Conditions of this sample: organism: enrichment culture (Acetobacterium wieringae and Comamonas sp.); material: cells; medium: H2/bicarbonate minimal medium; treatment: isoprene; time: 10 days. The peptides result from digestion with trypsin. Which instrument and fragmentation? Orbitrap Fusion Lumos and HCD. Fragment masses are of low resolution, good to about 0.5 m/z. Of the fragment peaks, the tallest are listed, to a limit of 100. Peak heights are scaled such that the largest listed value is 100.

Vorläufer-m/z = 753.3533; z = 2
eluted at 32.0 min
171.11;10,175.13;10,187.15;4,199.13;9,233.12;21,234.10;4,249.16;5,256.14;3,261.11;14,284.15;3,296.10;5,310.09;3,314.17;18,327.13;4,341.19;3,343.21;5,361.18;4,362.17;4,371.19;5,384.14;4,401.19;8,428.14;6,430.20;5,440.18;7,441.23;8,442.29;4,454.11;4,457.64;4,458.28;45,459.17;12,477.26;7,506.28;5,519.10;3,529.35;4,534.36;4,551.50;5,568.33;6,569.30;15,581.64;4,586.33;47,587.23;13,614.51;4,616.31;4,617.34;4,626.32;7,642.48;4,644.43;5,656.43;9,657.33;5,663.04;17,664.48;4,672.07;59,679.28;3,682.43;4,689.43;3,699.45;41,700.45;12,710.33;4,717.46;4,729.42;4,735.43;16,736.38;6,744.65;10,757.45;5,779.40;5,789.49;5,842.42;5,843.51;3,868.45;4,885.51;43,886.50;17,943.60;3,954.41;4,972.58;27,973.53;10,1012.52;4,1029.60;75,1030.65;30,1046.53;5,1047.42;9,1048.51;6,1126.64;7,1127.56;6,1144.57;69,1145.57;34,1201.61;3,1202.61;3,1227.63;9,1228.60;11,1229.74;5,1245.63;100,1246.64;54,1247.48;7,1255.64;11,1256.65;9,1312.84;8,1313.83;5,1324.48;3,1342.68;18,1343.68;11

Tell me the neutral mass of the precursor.
The value is 1504.692 Da, the product of (m/z − 1.00728) and 2.

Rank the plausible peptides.
YPTDGSWIQGPER - 99%

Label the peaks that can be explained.
- y11, 1245.63
- y9, 1029.60
- y10, 1144.57
- y12 2+, 672.07
- y11 isotope, 1246.64
- y5, 586.33
- y4, 458.28
- y7, 885.51
- y6, 699.45
- y10 isotope, 1145.57
- y9 isotope, 1030.65
- y8, 972.58
- a2, 233.12
- y12, 1342.68
- y12-H2O 2+, 663.04
- y7 isotope, 886.50
- y5-NH3, 569.30
- b2, 261.11
- y5 isotope, 587.23
- y6 isotope, 700.45
- y12 isotope, 1343.68
- y11-NH3, 1228.60
- y8 isotope, 973.53
- y1, 175.13
- p-H2O 2+, 744.65
- y11-H2O, 1227.63
- y4-NH3, 441.23
- y3, 401.19
- b4, 477.26
- y4-H2O, 440.18
- y10-H2O, 1126.64
- y5-H2O, 568.33
- b9, 1048.51
- a5, 506.28
- y11-NH3 isotope, 1229.74
- a7, 779.40
- b3, 362.17
- b5, 534.36
- y6-NH3, 682.43
- y7-NH3, 868.45
- y9-NH3, 1012.52
- b11, 1202.61

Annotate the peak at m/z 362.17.
The signal at m/z 362.17 is annotated b3: the first 3 residues (YPT), charge 1+.